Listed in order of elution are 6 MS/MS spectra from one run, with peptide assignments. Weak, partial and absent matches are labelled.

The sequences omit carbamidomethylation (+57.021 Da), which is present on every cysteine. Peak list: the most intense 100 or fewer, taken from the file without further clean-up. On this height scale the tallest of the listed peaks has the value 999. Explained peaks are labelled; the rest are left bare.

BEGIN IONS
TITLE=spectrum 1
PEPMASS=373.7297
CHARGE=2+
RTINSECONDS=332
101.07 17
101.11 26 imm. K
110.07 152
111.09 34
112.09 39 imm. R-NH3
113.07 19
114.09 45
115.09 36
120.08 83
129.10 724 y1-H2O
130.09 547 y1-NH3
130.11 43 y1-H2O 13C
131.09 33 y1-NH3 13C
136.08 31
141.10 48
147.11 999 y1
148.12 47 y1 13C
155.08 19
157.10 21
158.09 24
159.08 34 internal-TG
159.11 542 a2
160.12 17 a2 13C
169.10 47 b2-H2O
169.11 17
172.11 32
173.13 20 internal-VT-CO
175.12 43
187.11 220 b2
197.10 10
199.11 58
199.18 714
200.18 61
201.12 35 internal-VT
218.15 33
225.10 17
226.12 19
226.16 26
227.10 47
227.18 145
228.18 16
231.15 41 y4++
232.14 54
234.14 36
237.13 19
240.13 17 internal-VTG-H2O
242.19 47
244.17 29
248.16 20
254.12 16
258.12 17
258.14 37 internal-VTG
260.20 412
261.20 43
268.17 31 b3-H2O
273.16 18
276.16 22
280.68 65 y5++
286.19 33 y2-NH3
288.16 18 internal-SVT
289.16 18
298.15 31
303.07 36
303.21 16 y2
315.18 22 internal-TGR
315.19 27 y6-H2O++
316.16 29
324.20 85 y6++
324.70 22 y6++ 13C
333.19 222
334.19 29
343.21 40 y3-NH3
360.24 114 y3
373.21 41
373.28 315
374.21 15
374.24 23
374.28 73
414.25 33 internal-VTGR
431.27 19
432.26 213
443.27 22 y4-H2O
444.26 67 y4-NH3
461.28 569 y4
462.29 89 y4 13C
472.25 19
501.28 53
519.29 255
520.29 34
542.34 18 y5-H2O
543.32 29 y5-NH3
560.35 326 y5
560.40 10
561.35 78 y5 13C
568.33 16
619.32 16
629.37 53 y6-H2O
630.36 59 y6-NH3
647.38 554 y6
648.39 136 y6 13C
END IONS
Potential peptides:
* VSVTGRK [99%]
Modified residues: none; Molecular formula: C31H59N11O10; Protein: Triokinase/FMN cyclase (Tkfc, Q8VC30); Species: Mus musculus; Neutral mass: 745.445 Da

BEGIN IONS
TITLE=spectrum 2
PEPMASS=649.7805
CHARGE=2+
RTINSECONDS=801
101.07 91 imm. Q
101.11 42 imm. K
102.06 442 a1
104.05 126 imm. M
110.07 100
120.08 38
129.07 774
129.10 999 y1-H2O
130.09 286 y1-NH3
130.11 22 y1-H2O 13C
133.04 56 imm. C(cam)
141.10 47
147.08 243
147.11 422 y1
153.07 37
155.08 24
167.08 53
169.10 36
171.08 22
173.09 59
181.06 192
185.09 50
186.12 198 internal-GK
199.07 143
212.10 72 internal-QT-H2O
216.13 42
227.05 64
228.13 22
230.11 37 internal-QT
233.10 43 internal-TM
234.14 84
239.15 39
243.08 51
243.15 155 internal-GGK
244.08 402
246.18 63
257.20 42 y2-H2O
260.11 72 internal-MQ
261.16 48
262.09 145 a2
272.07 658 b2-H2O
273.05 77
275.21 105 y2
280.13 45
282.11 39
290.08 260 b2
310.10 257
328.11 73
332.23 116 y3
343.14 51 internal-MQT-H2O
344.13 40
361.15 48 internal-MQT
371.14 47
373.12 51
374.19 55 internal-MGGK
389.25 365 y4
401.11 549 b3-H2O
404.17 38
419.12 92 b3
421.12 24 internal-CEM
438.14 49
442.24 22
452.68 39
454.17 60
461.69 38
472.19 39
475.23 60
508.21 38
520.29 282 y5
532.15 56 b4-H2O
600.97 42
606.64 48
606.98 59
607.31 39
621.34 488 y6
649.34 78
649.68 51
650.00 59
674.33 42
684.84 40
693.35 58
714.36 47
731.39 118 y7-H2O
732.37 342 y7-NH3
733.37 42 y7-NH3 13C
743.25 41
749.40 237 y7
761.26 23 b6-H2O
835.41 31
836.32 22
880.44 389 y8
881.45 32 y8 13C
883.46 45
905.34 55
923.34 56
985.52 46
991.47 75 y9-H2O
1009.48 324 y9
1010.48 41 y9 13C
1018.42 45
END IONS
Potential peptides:
* ECEMQTMGGKK [99%]
Modified residues: only the fixed ones; Molecular formula: C50H87N15O19S3; Protein: Gastrotropin (Fabp6, P51162); Species: Mus musculus; Neutral mass: 1297.546 Da

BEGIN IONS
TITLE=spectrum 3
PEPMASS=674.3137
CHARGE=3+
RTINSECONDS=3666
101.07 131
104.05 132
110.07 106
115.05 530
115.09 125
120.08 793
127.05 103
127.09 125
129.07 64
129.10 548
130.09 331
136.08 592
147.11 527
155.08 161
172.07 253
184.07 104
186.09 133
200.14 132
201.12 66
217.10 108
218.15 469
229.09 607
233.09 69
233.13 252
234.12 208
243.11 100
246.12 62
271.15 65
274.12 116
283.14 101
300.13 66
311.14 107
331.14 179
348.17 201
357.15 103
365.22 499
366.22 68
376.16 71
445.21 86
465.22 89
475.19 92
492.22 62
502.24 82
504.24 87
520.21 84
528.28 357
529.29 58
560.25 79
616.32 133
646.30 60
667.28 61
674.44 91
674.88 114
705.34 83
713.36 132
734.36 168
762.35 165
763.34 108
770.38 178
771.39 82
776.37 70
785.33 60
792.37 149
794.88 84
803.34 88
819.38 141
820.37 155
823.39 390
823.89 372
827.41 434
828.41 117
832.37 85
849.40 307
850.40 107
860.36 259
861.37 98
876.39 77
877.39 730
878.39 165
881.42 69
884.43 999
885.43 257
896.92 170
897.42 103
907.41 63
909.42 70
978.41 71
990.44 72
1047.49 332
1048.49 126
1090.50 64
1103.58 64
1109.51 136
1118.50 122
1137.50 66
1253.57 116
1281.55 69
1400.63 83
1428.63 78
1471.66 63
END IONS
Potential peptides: unassigned
Neutral mass: 2019.919 Da

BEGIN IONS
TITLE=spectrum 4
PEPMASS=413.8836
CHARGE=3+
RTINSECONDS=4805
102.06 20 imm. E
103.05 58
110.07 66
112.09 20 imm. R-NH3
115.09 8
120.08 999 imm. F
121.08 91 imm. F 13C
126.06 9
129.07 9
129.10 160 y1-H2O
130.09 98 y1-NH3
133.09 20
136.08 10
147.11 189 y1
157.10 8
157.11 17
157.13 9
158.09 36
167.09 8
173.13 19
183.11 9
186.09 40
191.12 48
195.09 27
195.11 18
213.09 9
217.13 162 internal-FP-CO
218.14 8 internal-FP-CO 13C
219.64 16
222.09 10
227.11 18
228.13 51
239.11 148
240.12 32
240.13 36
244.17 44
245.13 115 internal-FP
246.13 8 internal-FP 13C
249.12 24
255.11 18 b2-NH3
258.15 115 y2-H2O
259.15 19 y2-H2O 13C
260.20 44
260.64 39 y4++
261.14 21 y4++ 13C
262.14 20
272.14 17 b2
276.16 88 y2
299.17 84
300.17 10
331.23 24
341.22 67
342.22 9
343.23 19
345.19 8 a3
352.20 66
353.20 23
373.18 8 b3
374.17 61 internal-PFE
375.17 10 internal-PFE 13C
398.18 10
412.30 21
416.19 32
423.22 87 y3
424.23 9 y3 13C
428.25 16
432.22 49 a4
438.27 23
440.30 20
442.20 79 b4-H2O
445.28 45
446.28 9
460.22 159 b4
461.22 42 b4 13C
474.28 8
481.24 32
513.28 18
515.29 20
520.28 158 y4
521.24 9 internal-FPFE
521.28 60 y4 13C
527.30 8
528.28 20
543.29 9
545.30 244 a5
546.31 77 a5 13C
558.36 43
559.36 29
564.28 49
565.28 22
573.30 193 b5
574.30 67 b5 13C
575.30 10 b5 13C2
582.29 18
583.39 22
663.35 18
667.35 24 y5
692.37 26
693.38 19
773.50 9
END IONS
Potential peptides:
* RDTSLFPFEK [99%]
Modified residues: none; Molecular formula: C57H86N14O17; Protein: Large ribosomal subunit protein mL40 (Mrpl40, Q9Z2Q5); Species: Mus musculus; Neutral mass: 1238.629 Da

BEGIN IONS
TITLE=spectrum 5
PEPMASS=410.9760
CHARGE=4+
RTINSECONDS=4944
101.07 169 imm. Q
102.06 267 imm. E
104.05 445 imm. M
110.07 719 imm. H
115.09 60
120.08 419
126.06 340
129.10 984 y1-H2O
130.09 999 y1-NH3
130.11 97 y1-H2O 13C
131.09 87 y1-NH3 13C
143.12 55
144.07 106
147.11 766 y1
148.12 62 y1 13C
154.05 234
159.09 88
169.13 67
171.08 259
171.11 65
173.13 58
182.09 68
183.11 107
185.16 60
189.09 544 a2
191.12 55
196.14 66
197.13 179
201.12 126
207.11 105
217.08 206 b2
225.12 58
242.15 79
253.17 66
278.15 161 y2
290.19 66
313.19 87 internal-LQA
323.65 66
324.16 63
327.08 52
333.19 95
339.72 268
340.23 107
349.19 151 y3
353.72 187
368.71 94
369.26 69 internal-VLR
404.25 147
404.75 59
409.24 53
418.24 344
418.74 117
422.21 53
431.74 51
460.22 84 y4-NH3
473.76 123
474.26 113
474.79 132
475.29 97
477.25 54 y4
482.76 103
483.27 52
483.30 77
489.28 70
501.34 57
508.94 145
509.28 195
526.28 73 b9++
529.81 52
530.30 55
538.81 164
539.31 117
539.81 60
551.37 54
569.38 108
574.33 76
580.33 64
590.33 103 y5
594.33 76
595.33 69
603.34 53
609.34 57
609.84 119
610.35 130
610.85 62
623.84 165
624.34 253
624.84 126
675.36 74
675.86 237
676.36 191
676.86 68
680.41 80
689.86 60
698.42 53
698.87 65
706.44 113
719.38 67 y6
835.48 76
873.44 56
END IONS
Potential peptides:
* SEVLRVTHELQAMK [99%]
Modified residues: none; Molecular formula: C70H121N21O22S; Protein: 26S proteasome regulatory subunit 6A (Psmc3, O88685); Species: Mus musculus; Neutral mass: 1639.875 Da

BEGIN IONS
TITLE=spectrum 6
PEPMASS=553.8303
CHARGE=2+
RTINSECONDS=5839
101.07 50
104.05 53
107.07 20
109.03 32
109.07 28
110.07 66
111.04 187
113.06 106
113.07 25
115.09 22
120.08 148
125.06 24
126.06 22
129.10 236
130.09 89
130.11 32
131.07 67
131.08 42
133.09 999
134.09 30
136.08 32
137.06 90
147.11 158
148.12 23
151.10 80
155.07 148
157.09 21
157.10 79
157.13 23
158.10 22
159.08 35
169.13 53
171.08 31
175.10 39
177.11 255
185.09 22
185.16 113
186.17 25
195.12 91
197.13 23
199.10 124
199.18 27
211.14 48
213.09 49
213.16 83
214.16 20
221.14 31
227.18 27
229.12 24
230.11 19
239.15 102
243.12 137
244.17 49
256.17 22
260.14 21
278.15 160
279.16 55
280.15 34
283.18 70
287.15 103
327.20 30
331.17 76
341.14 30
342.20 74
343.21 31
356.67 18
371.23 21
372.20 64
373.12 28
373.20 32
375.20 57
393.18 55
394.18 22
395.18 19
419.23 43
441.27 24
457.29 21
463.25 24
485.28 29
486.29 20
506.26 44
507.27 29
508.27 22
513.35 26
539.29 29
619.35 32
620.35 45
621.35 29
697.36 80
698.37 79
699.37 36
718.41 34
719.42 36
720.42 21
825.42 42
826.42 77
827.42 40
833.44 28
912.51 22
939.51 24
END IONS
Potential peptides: none found
Neutral mass: 1105.646 Da
Part of the spectrum fits: GTGRIPDQLVILDMK/3 at m/z 552.64, with 147.11 (y1), 159.08 (b2), 278.15 (y2), 372.20 (b4), 393.18 (y3), 485.28 (b5), 506.26 (y4), 619.35 (y5), 697.36 (b7), 718.41 (y6), 825.42 (b8)

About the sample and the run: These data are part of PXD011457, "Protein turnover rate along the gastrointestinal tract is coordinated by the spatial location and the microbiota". In terms of species, the sample is from Mus musculus. Recorded for this sample: fraction: SAX fraction pH 11. Digest: trypsin. The fragmentation method was HCD.